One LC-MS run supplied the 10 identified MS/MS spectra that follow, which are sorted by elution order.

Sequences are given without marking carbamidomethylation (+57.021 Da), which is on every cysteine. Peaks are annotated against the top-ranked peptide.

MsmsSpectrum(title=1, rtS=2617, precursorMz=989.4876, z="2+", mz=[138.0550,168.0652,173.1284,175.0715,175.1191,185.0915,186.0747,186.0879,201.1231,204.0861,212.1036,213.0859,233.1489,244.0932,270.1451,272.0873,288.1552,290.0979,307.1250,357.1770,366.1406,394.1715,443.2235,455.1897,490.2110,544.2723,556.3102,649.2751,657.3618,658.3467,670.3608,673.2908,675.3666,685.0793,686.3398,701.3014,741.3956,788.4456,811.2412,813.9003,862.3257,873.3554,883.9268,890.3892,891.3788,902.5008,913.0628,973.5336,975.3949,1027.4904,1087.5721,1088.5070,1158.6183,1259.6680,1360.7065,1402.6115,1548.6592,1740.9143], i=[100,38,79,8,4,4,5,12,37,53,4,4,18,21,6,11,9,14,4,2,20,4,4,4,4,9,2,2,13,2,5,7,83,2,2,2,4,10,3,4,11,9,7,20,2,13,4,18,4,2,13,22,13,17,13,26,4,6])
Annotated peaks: y2+ 233.1489, y6+ 675.3666, y7+ 788.4456, y8+ 902.5008, y9+ 973.5336, y10+ 1087.5721, y11+ 1158.6183, y12+ 1259.6680, y13+ 1360.7065, b2+ 201.1231, b3+ 288.1552, b5+ 490.2110, y6-H2O+ 657.3618, y6-NH3+ 658.3467, b3-H2O+ 270.1451, b4-H2O+ 357.1770, b7-H2O+ 701.3014, a2+ 173.1284, int SS 175.0715, int AN 186.0879, int DQ 244.0932, int SSD-H2O 272.0873, int SSD 290.0979, int KEGQ 443.2235
First choice: SISSDQTTANANIKEGQTI
Confidence in the match: 0.99
Modifications: none
Calculated mass: 1976.9651 Da
Explained intensity: 51%
Backbone bonds with an ion: 12 of 18
Neutral mass: 1976.961 Da

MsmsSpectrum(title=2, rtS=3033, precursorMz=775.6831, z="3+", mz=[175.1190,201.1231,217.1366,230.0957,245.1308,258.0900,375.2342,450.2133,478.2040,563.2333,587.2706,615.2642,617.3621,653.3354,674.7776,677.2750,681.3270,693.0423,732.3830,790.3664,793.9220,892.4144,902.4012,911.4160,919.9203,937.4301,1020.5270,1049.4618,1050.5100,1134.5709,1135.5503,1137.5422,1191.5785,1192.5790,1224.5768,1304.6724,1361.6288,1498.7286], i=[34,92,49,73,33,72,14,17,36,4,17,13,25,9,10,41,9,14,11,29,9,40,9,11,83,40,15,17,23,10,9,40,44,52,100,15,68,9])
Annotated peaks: y1+ 175.1190, y5+ 563.2333, y6+ 677.2750, y7+ 790.3664, y8+ 937.4301, y9+ 1050.5100, y10+ 1137.5422, y11+ 1224.5768, y12+ 1361.6288, y12++ 681.3270, y17++ 919.9203, y17-NH3++ 911.4160, a2+ 201.1231, int PC-CO 230.0957, int PC 258.0900, int PGDAH 478.2040, int PGDAHH 615.2642
First choice: DLPCPGDAHHSSLFINCGGNR picked at isotope +1
Confidence in the match: 0.99
Modifications: only the fixed ones
Calculated mass: 2323.0222 Da
Explained intensity: 64%
Backbone bonds with an ion: 10 of 20
Neutral mass: 2324.027 Da (M+1 peak)

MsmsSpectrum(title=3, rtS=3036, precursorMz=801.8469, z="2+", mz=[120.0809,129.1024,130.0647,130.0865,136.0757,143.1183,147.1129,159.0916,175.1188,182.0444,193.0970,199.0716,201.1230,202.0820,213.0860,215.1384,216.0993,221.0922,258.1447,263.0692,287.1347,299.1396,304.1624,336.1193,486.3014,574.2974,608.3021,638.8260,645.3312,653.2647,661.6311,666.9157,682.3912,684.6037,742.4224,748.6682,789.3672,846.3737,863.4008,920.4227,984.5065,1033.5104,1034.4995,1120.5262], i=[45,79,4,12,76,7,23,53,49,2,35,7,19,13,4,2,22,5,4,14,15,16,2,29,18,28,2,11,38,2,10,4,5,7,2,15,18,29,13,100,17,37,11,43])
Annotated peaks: y1+ 175.1188, y2+ 304.1624, y5+ 574.2974, y6+ 645.3312, y7+ 863.4008, y8+ 920.4227, y9+ 1033.5104, b2+ 221.0922, b3+ 336.1193, y2-NH3+ 287.1347, y7-NH3+ 846.3737, a2+ 193.0970, int SL 201.1230, int SLG 258.1447, int DM[Oxidation] 263.0692, Imm-Y 136.0757, Imm-W 159.0916
First choice: GYDM[Oxidation]SLGW[Dioxidation]AGNVER
Confidence in the match: 0.90
Modifications: oxidation on M4 and dioxidation on W8
Calculated mass: 1601.6780 Da
Explained intensity: 58%
Backbone bonds with an ion: 9 of 13
Neutral mass: 1601.679 Da

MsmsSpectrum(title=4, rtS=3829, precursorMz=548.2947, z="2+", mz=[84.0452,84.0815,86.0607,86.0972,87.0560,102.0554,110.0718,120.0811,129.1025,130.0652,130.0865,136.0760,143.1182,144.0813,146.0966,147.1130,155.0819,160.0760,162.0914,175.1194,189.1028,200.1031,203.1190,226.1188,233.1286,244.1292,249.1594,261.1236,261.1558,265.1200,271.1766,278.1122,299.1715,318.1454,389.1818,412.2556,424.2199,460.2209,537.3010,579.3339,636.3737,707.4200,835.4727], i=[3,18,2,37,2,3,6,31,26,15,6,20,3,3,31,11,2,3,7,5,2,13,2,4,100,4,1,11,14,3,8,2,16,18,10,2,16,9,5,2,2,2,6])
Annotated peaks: y1+ 147.1130, y2+ 261.1558, y3+ 424.2199, y4+ 537.3010, y5+ 636.3737, y8+ 835.4727, b2+ 261.1236, b3+ 318.1454, b4+ 389.1818, b5+ 460.2209, y1-H2O+ 129.1025, y1-NH3+ 130.0865, y2-NH3+ 244.1292, a1+ 86.0607, a2+ 233.1286, int GAA 200.1031, int YN 278.1122, int GAAV 299.1715, Imm-K-NH3 84.0815, Imm-L/I 86.0972, Imm-N 87.0560, Imm-F 120.0811, Imm-Y 136.0760
First choice: [Delta:H(2)C(2)]-SFGAAVIYNK
Confidence in the match: 0.90
Modifications: an acetaldehyde adduct on the N-terminus
Calculated mass: 1094.5760 Da
Explained intensity: 78%
Backbone bonds with an ion: 8 of 9
Neutral mass: 1094.575 Da

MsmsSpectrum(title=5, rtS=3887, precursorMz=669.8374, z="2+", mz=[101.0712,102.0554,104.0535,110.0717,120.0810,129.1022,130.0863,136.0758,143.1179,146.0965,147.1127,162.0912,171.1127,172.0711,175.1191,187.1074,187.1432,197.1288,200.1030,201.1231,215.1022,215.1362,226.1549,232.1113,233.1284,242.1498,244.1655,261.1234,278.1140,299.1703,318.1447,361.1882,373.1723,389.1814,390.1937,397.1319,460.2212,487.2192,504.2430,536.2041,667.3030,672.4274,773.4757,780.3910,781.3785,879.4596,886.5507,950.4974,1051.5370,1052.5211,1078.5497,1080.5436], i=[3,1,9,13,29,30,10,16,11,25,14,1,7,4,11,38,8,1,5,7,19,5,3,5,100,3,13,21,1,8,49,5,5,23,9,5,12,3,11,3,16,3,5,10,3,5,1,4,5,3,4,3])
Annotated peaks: y1+ 147.1127, y3+ 390.1937, y4+ 504.2430, y5+ 667.3030, y6+ 780.3910, y7+ 879.4596, y8+ 950.4974, y10+ 1078.5497, b2+ 261.1234, b3+ 318.1447, b4+ 389.1814, b5+ 460.2212, y1-H2O+ 129.1022, y1-NH3+ 130.0863, y3-NH3+ 373.1723, y4-NH3+ 487.2192, a2+ 233.1284, a4+ 361.1882, int AV-CO 143.1179, int AV 171.1127, int GAA 200.1030, int AAV 242.1498, int YN 278.1140, int GAAV 299.1703, Imm-E 102.0554, Imm-F 120.0810, Imm-Y 136.0758
First choice: [Delta:H(2)C(2)]-SFGAAVIYNNEK
Confidence in the match: 0.90
Modifications: an acetaldehyde adduct on the N-terminus
Calculated mass: 1337.6616 Da
Explained intensity: 68%
Backbone bonds with an ion: 9 of 11
Neutral mass: 1337.660 Da

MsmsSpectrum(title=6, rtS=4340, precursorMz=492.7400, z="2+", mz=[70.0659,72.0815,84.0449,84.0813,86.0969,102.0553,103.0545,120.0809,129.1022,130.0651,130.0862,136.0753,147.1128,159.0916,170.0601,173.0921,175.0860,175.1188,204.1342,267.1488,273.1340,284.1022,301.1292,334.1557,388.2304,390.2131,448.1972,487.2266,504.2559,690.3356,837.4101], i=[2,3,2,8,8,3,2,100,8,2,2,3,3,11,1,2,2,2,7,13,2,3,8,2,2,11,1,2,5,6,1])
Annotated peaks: y1+ 147.1128, y2+ 204.1342, y3+ 390.2131, y4+ 504.2559, y5+ 690.3356, y6+ 837.4101, y1-H2O+ 129.1022, y1-NH3+ 130.0862, y4-NH3+ 487.2266, a2+ 267.1488, int WN-CO 273.1340, int WN 301.1292, int FW 334.1557, int FWN 448.1972, Imm-K-NH3 84.0813, Imm-F 120.0809, Imm-W 159.0916
First choice: FFWNWGK
Confidence in the match: 0.99
Modifications: none
Calculated mass: 983.4654 Da
Explained intensity: 84%
Backbone bonds with an ion: 6 of 6
Neutral mass: 983.465 Da

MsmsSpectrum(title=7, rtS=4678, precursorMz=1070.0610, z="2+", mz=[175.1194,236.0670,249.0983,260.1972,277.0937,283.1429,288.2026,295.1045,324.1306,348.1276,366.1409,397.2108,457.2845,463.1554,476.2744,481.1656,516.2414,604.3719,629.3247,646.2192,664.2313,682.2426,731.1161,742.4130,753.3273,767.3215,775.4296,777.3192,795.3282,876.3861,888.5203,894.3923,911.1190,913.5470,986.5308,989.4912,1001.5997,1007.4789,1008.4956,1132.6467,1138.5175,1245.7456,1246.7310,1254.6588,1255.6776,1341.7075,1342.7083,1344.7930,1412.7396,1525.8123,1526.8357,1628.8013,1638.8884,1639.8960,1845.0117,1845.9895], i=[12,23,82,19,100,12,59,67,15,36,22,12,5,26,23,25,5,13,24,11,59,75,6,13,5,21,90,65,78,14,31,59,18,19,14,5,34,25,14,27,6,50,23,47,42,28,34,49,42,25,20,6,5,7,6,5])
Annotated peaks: y2+ 260.1972, y4+ 476.2744, y5+ 604.3719, y7+ 775.4296, y8+ 888.5203, y9+ 1001.5997, y10+ 1132.6467, y12+ 1344.7930, y17+ 1845.0117, b2+ 295.1045, b3+ 366.1409, b4+ 481.1656, b6+ 682.2426, b7+ 795.3282, b8+ 894.3923, b9+ 1007.4789, b10+ 1138.5175, b2-H2O+ 277.0937, b3-H2O+ 348.1276, b4-H2O+ 463.1554, b6-H2O+ 664.2313, b7-H2O+ 777.3192, b8-H2O+ 876.3861, int HAD 324.1306, int IVIM 457.2845
First choice: [Acetyl]-DHADSNIVIMLIGNKTDLK
Confidence in the match: 0.85
Next best: other (0.15)
Modifications: acetylation on the N-terminus
Calculated mass: 2138.1042 Da
Explained intensity: 58%
Backbone bonds with an ion: 13 of 18
Neutral mass: 2138.107 Da

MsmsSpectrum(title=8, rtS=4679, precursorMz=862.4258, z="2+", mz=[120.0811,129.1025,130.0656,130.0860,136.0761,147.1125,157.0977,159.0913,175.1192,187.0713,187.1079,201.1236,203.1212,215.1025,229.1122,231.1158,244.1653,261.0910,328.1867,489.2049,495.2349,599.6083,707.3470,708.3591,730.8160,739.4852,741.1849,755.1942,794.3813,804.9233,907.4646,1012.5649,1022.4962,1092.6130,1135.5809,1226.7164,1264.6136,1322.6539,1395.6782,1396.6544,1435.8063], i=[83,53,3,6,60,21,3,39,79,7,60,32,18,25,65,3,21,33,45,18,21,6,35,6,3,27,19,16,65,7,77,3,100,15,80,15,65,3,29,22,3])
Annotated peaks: y1+ 175.1192, y6+ 707.3470, y7+ 794.3813, y8+ 907.4646, y9+ 1022.4962, y10+ 1135.5809, y11+ 1264.6136, y12+ 1395.6782, b3+ 328.1867, a2+ 201.1236, int SV 187.1079, int VM-CO 203.1212, int DV 215.1025, int VM 231.1158, int ME 261.0910, int MELD 489.2049
First choice: LDVMELDLSSMQSVR picked at isotope +1
Confidence in the match: 0.99
Modifications: none
Calculated mass: 1721.8328 Da
Explained intensity: 59%
Backbone bonds with an ion: 8 of 14
Neutral mass: 1722.837 Da (M+1 peak)

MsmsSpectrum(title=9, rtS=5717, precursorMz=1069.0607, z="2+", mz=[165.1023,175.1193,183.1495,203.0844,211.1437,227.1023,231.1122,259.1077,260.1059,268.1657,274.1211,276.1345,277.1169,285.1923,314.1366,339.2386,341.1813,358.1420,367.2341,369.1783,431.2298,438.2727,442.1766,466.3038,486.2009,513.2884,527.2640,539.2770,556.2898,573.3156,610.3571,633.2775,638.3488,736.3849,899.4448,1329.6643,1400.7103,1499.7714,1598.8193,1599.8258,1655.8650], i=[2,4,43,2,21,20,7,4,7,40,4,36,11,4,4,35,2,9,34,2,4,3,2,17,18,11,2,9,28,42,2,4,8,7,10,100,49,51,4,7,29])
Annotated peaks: y1+ 175.1193, y5+ 573.3156, y6+ 736.3849, y7+ 899.4448, y11+ 1329.6643, y12+ 1400.7103, y13+ 1499.7714, y14+ 1598.8193, y15+ 1655.8650, b4+ 369.1783, b6+ 539.2770, b7+ 638.3488, y5-NH3+ 556.2898, a4+ 341.1813, a7+ 610.3571, int PI-CO 183.1495, int PI 211.1437, int PIG 268.1657, int GVPI 367.2341, int PSFV 431.2298, int PIGVV 466.3038, y14+ 13C 1599.8258
First choice: N[Deamidated]GVPIGVVAPSFVYYPPGFR
Confidence in the match: 0.90
Modifications: deamidation on N1
Calculated mass: 2136.1044 Da
Explained intensity: 74%
Backbone bonds with an ion: 10 of 19
Neutral mass: 2136.107 Da

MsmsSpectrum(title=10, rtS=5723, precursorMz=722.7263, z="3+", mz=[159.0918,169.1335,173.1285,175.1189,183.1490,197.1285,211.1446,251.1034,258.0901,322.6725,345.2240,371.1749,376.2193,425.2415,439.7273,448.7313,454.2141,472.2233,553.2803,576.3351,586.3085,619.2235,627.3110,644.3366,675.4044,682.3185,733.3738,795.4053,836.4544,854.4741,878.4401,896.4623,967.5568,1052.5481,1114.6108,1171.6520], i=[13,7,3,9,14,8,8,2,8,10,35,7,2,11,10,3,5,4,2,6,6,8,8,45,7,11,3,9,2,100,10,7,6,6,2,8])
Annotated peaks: y1+ 175.1189, y3+ 345.2240, y6+ 644.3366, y6++ 322.6725, y8+ 854.4741, y9+ 967.5568, y10+ 1114.6108, y11+ 1171.6520, b2+ 197.1285, b4+ 425.2415, b6+ 682.3185, b7+ 795.4053, b8+ 896.4623, b10+ 1052.5481, y6-NH3+ 627.3110, y8-H2O+ 836.4544, b8-H2O+ 878.4401, a2+ 169.1335, int LP-CO 183.1490, int LP 211.1446, int PC 258.0901, int PCL 371.1749, int PCLT 472.2233
First choice: PVLDPCLTVGFLPLPSDGLR
Confidence in the match: 0.99
Modifications: only the fixed ones
Calculated mass: 2165.1555 Da
Explained intensity: 83%
Backbone bonds with an ion: 12 of 19
Neutral mass: 2165.157 Da

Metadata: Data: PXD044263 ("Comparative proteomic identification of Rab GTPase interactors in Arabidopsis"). Sample from Arabidopsis thaliana. The study sought candidate interactors of post-Golgi Rab GTPases in Arabidopsis roots. GFP-tagged RAB-A5c, RAB-A2a and RAB-G3f were pulled down with anti-GFP beads from crosslinked microsomes, with untagged wild-type Col-0 plants as control, about three replicates per line. Interactor lists were ranked by comparing the proteomes. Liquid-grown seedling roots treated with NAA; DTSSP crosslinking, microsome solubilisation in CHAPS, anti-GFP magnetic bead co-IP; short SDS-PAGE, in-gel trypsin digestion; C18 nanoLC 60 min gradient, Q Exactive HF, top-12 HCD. Digestion of the proteins employed trypsin.